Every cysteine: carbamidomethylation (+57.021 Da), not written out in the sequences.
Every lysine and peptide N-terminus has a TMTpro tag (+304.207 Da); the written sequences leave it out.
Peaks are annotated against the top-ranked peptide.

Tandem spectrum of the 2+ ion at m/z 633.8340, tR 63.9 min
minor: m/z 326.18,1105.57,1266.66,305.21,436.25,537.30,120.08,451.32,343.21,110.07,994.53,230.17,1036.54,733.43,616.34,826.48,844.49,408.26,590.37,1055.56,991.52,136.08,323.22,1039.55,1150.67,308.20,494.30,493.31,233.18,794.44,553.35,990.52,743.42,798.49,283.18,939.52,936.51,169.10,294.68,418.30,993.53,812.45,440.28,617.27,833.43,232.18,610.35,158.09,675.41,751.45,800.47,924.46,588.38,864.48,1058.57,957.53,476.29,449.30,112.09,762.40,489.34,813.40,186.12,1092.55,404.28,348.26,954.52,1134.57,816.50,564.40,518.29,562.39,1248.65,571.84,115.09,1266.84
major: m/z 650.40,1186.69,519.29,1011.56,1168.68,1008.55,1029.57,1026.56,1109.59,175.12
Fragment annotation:
mz,ion
650.40,y6
519.29,b2-H3PO4
175.12,y1
326.18,y3-NH3
1266.66,prec
305.21,tag ion
436.25,b1
343.21,y3
733.43,y7-H3PO4
616.34,b3-H3PO4
826.48,b5-H3PO4
408.26,a1
308.20,int(PPL)
553.35,y5
617.27,b2
158.09,y1-NH3
924.46,b5
476.29,int(PPLPA)
112.09,immonium R-NH3
813.40,y7-H2O
1092.55,b7
Match: MT(+79.97)PPLPAR
Probability: 98%
PTMs: phosphorylation on T2; Mass error: +0.5 ppm; Intensity explained: 38%; From protein: Glial fibrillary acidic protein (Gfap, P47819); Neutral mass: 1265.653 Da; Order not shown by the fragments: P4-L5, P6-A7

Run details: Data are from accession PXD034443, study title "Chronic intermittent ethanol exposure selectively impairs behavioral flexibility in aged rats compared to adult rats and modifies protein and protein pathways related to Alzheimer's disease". Taxon: Rattus norvegicus. Experimental condition: material: hippocampus; time: aged (70 weeks old at start); tmt mix: ethanol gavage and water gavage rats; fraction: 19. The digest was prepared with trypsin. Note that the instrument was Q Exactive HF.